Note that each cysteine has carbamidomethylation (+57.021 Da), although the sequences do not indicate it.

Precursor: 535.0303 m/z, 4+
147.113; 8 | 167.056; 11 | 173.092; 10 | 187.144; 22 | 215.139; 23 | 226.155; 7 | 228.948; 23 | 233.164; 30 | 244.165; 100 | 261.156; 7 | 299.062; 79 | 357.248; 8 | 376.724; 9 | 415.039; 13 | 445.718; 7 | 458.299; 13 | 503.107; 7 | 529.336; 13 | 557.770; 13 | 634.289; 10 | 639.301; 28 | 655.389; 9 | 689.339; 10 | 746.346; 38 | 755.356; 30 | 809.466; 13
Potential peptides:
- ELFEHLPHEYVDVATLPK: 90%
Modifications: none
Formula: C100H149N23O29
Calculated mass: 2136.0892 Da
Error: +1.4 ppm
Matched intensity: 54%
Bonds covered: 6 of 17
Protein: Saccharopine dehydrogenase (aass-1, U4PFH6)
Protein positions: 239-256
Observed mass: 2136.092 Da
Order not fixed by the main ion series: E1-D12
Assignments:
147.113: y1
244.165: y2
357.248: y3
458.299: y4
529.336: y5
755.356: b12++
226.155: y2-H2O
557.770: b9-H2O++
639.301: b10-H2O++
746.346: b12-H2O++
215.139: a2
173.092: internal AT

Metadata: This one is from Caenorhabditis elegans. The sample: material: whole animals, neuronal proteins labelled by TurboID; genotype: pkc-1(nj3) loss of function; pan-neuronal TurboID; time: young adult; extract: streptavidin-enriched proteins, total peptides. Enzymatic digestion was performed using trypsin. Instrument = Q Exactive HF; fragmentation = HCD.